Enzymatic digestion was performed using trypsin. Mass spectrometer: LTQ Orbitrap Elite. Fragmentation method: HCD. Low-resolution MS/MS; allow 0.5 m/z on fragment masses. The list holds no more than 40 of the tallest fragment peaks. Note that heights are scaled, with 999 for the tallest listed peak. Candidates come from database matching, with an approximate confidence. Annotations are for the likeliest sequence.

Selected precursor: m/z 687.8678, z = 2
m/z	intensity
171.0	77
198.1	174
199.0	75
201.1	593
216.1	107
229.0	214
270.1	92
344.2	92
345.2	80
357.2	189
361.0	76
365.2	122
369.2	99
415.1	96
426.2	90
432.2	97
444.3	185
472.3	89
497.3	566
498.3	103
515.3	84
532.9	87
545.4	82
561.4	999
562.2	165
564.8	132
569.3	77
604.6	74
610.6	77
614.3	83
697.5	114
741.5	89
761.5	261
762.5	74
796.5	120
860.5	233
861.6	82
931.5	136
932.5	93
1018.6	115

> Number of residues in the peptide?
Number of residues: 13.

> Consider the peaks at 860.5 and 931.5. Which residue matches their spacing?
Delta = 71.0; match: alanine (A) (residue mass 71.0).

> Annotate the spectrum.
561.4: y5, 201.1: a2, 497.3: b5-H2O, 761.5: y7, 860.5: y8, 229.0: b2, 357.2: b3, 444.3: b4, 562.2: y5 isotope, 931.5: y9, 365.2: y3, 796.5: b8-H2O, 1018.6: y10, 932.5: y9 isotope, 426.2: b4-H2O, 515.3: b5, 614.3: b6, 861.6: y8 isotope, 762.5: y7 isotope

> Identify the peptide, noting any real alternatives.
DIQSAVSIPVM(ox)AK - very strong, 99%